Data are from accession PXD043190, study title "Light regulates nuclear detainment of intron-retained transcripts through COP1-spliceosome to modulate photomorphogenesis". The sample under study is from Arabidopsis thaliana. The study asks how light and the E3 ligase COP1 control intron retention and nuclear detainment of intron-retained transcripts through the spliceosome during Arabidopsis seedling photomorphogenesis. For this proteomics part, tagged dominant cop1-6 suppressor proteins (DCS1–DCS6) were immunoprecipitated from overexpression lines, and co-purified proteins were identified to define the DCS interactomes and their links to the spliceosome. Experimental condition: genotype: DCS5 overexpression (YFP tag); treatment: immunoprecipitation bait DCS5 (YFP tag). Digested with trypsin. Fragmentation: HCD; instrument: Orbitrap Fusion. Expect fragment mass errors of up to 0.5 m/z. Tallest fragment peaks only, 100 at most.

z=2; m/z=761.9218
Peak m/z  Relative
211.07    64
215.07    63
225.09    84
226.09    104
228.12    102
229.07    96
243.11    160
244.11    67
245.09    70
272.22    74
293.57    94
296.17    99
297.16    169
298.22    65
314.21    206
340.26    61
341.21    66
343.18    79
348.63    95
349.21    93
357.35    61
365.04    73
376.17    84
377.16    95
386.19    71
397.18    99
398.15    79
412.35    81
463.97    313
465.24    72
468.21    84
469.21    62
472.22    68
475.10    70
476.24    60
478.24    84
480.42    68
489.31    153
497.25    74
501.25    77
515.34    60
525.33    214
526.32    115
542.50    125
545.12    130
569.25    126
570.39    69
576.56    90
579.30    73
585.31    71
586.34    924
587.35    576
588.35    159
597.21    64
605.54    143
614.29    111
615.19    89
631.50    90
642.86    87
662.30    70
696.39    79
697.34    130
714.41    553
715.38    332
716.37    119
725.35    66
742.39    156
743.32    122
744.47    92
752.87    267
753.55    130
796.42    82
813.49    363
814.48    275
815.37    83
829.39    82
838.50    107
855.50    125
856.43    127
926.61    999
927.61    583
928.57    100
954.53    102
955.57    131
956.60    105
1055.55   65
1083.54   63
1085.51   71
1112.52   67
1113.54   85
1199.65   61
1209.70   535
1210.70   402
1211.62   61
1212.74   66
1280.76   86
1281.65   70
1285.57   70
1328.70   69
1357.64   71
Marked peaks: 215.07 [a2], 225.09 [b2-H2O], 226.09 [b2-NH3], 243.11 [b2], 272.22 [y2], 296.17 [b3-H2O], 297.16 [b3-NH3], 314.21 [b3], 463.97 [y8^2], 472.22 [y4], 480.42 [b5-H2O], 569.25 [a6], 579.30 [b6-H2O], 585.31 [y5], 597.21 [b6], 605.54 [y11^2], 714.41 [y6-H2O], 715.38 [y6-H2O 13C], 752.87 [precursor-H2O^2], 829.39 [y7], 926.61 [y8], 927.61 [y8 13C], 1209.70 [y11], 1210.70 [y11 13C], 1280.76 [y12], 1281.65 [y12 13C]
Candidate: QNAPSVPPFLSLPR
Estimated confidence: 99%
Modifications: none; Elemental formula: C70H111N19O19; Calculated mass: 1521.8304 Da; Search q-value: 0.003